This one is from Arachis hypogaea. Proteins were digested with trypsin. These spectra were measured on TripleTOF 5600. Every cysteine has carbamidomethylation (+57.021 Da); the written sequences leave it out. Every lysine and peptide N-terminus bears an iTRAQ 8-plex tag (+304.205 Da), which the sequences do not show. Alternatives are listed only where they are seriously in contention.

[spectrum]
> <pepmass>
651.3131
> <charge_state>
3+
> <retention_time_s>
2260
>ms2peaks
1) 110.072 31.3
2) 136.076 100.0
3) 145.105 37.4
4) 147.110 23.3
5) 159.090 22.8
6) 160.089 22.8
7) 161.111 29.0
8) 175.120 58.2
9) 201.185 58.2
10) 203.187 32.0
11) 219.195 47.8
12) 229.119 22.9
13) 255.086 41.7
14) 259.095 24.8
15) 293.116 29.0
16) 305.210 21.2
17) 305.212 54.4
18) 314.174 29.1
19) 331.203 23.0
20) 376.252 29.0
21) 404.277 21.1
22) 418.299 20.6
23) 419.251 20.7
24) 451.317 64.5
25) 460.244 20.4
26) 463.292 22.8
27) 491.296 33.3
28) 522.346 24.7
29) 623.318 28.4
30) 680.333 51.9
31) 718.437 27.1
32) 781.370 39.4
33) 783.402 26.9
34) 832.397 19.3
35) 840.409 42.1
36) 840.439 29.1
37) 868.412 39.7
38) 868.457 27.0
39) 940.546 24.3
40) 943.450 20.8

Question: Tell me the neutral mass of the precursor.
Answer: Result 1950.917 Da; calc: (m/z − 1.00728) × 3.

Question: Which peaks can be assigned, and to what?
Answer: 175.120 y1, 331.203 y3, 460.244 y4, 623.318 y5, 680.333 y6, 781.370 y7, 868.412 y8, 491.296 b1, 783.402 b3, 840.409 b4, 463.292 a1, 136.076 immonium Y, 159.090 immonium W, 305.212 cleaved tag

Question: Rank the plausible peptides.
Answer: WYEGMLSTGYEGVR
Probability: 0.99
Also possible: none

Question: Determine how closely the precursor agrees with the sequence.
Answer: Using the theoretical m/z of 651.3224, one obtains an error of -14.2 ppm.

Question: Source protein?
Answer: magnesium chelatase (Ahy_B02g060283, A0A445AIA6), residues 1283 to 1296 (not unique: other genes encoding it, 1).

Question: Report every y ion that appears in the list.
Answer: y1, y3, y4, y5, y6, y7 and y8.

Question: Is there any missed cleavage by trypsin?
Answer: No missed cleavages.